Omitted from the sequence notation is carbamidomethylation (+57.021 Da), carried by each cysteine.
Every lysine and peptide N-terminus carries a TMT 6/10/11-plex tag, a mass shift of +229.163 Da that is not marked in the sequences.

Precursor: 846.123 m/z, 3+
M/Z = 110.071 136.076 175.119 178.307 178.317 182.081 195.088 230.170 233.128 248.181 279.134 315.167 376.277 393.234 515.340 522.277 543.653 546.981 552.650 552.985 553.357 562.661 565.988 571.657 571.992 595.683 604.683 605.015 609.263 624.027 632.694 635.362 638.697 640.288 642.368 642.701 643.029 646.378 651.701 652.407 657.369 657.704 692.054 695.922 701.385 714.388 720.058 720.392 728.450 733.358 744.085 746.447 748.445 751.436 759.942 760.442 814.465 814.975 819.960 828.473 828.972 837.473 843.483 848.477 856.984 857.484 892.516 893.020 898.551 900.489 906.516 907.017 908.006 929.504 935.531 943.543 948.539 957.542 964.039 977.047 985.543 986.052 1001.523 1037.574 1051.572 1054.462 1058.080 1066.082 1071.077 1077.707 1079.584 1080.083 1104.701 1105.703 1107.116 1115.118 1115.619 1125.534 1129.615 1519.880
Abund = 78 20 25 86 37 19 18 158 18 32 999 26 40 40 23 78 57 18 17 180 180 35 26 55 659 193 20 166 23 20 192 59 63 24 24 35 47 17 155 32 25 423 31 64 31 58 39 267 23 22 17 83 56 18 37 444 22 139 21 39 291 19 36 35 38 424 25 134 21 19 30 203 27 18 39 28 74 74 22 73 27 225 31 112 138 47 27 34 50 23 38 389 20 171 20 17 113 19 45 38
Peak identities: 182.081 is y1, 279.134 is y2, 393.234 is b1, 522.277 is b2, 635.362 is b3, 748.445 is b4, 1105.703 is b5, 553.357 is b5²⁺, 652.407 is b7²⁺, 695.922 is b8²⁺, 1519.880 is b9, 760.442 is b9²⁺, 828.972 is b10²⁺, 857.484 is b11²⁺, 907.017 is b12²⁺, 957.542 is b13²⁺, 986.052 is b14²⁺, 1051.572 is b15²⁺, 1080.083 is b16²⁺, 1129.615 is b17²⁺, 751.436 is b9-H2O²⁺, 819.960 is b10-H2O²⁺, 848.477 is b11-H2O²⁺, 948.539 is b13-H2O²⁺, 977.047 is b14-H2O²⁺, 1071.077 is b16-H2O²⁺, 1077.707 is a5, 195.088 is internal-HG, 315.167 is internal-GVTG, 609.263 is internal-PTSEHG, 110.071 is imm(H), 136.076 is imm(Y), 230.170 is whole tag
Sequence: YELLKPTSEHGVTGMGVPY
Probability correct: 99%
Modified residues: only the fixed ones
Molecular formula: C110[13C]8H184N24[15N]2O33S
Theoretical neutral mass: 2535.3449 Da
Cleavages seen: 17 of 18
Observed mass: 2535.347 Da
Stretches of unproven order: P6-T7

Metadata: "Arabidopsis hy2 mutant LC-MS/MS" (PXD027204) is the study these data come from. Sample organism: Arabidopsis thaliana. Seedlings lysed in urea/SDS buffer, FASP digestion, TMT6 labelling, offline pre-fractionation on Ultimate 3000, nano-LC-MS/MS on Orbitrap Fusion Lumos with EASY-nLC; Proteome Discoverer 2.1 and Scaffold Q+. Conditions of this sample: strain: Col-4; material: seedlings; genotype: wild type; medium: half-strength Murashige and Skoog, 1% sucrose, agar; fraction: 5. Proteolysis was carried out with trypsin. Tandem mass spectra were obtained on Orbitrap Fusion Lumos by means of HCD fragmentation.